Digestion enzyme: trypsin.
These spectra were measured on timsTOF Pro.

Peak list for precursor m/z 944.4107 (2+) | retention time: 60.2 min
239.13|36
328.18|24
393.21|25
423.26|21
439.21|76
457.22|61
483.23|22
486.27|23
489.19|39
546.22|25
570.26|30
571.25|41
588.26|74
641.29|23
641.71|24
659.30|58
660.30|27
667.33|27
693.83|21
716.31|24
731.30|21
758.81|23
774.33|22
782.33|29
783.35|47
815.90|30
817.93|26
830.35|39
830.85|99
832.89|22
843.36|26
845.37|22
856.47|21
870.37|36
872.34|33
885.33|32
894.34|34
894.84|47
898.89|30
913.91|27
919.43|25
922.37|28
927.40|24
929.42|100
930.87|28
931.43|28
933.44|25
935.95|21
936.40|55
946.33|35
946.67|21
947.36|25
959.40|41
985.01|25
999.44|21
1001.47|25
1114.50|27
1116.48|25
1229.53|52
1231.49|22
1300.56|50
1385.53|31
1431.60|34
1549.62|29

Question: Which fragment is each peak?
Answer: 423.26 [y3], 667.33 [y5], 929.42 [y7], 1114.50 [y9], 1229.53 [y10], 1300.56 [y11], 1431.60 [y12], 716.31 [y12 2+], 830.35 [y14 2+], 457.22 [b4], 588.26 [b5], 659.30 [b6], 774.33 [b7], 959.40 [b9], 439.21 [b4-H2O], 570.26 [b5-H2O], 641.29 [b6-H2O], 870.37 [b8-H2O]

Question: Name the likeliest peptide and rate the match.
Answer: EVLDMADNAFDDEYLK [almost certain]

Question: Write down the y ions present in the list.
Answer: y3, y5, y7, y9, y10, y11, y12 and y14.

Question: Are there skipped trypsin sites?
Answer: Missed sites: 0.

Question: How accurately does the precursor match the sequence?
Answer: The m/z should be 944.4195 in theory, so the error is -9.3 ppm.